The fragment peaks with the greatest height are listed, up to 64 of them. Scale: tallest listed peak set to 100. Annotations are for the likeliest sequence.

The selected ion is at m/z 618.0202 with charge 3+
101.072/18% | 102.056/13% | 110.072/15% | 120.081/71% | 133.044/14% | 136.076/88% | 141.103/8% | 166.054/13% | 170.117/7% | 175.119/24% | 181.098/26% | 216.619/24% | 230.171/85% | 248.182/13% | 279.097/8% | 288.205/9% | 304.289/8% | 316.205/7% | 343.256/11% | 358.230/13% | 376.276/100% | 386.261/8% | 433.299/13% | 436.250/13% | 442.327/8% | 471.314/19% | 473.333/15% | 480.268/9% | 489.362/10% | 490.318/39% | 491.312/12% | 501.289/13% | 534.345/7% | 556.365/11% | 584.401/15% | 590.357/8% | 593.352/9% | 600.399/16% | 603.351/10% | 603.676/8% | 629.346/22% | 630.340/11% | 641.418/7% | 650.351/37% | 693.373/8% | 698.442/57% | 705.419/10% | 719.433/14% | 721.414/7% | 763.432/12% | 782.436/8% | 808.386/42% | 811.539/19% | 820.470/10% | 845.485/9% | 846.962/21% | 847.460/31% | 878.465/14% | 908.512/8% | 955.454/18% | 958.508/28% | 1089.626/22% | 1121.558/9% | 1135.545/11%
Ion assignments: y1 at 376.276; y2 at 490.318; y3 at 650.351; y4 at 763.432; y5 at 878.465; b1 at 358.230; b2 at 471.314; b3 at 584.401; b4 at 698.442; b5 at 811.539; b7 at 1089.626; Imm-Q at 101.072; Imm-C(cam) at 133.044; Imm-Y at 136.076; tag ion at 230.171
Ranked matches:
  (tmt)-QILNIYDLC(cam)NK(tmt): 99%
Precursor mass error: +3.1 ppm
Intensity explained: 44%
Cleavages seen: 10 of 10
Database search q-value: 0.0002

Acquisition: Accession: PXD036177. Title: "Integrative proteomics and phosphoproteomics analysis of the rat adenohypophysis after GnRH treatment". The sample derives from Rattus norvegicus. Sample details: material: adenohypophysis; multiplexed conditions: negative control and GnRH (gonadorelin) treated. Protease used: trypsin. MS instrument: Q Exactive HF | fragmentation: HCD.